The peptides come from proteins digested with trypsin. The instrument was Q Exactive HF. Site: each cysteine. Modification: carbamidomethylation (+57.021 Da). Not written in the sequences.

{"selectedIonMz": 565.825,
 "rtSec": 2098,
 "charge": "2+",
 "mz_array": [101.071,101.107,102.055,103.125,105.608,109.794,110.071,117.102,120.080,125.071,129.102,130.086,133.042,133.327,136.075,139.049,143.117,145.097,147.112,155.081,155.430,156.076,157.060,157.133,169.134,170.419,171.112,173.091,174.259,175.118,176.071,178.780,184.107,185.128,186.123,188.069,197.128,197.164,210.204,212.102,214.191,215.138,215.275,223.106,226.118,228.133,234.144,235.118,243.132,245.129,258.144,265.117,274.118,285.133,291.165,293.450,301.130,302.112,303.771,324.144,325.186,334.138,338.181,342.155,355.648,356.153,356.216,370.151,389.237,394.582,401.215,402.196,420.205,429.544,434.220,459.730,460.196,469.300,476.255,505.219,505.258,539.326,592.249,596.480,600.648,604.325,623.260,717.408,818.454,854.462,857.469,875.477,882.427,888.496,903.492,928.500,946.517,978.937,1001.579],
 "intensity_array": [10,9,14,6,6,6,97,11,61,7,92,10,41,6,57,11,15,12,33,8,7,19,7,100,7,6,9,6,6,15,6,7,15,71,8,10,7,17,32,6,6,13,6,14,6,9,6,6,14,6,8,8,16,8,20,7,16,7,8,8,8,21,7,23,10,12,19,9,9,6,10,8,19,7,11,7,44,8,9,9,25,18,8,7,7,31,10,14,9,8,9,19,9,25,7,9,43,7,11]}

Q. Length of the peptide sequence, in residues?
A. A total of 12 residues.

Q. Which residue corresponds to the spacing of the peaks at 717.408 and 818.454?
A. gap=101.046; residue=threonine (T); residue mass=101.048

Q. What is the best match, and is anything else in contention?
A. {"AIAGTLVAEASK": "almost certain"}

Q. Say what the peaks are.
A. 101.11 (K immonium); 102.06 (E immonium); 129.10 (y1-H2O); 130.09 (y1-NH3); 147.11 (y1); 157.13 (a2); 185.13 (b2); 234.14 (y2); 401.22 (y8-NH3²⁺); 434.22 (y4); 505.26 (y5); 604.33 (y6); 717.41 (y7); 818.45 (y8); 857.47 (y9-H2O); 875.48 (y9); 928.50 (y10-H2O); 946.52 (y10)

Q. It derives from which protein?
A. Inactive rhomboid protein 1-like isoform X1 (LOC116291191, A0A6P8HNC9, Actinia tenebrosa), residues 206 to 217.

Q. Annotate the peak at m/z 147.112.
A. That peak, m/z 147.112, is y1: the last residue (K), charge 1+.

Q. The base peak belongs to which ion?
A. It is a2 at m/z 157.133: the first 2 residues (AI), charge 1+, minus CO.

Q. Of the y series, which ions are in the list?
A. y1, y2, y4, y5, y6, y7, y8, y9 and y10.